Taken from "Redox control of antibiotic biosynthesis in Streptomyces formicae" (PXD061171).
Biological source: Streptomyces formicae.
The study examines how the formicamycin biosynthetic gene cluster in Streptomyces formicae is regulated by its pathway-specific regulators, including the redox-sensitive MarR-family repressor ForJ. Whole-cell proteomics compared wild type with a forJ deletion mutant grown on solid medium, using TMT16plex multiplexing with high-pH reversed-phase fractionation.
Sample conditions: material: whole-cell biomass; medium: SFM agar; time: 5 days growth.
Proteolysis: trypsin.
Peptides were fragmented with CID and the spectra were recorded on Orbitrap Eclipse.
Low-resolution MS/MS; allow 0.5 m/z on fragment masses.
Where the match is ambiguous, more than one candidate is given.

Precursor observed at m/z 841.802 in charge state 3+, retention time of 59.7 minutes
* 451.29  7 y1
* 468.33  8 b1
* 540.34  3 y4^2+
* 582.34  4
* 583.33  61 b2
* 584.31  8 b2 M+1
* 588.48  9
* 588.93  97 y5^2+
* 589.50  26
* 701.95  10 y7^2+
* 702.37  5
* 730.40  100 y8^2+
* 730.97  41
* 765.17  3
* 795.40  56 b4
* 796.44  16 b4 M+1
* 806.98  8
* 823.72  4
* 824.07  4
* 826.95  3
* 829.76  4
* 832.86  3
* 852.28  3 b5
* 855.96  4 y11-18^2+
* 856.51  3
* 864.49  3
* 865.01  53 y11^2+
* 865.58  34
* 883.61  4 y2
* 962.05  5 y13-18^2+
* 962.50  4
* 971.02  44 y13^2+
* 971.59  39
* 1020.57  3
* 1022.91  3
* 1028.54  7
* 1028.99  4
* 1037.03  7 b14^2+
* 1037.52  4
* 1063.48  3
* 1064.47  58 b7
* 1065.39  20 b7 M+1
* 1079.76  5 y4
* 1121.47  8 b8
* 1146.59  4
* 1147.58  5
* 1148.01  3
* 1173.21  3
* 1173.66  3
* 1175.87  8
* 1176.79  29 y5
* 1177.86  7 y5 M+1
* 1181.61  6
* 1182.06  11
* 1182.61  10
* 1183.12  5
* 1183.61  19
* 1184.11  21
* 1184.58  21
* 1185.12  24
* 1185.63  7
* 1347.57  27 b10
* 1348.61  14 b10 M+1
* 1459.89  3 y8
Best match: (+304.21)-YDPDGPDGPEPPVK(+304.21)K(+304.21) [0.99]
Chemical formula: C96[13C]21H182N20[15N]6O34
Matched intensity: 64%
Bonds covered: 10 of 14
Source protein: Putative secreted protease (KY5_3060c, A0A291Q939)
Position in protein: 128-142
Species: Streptomyces formicae
Specificity: one end was not made by the enzyme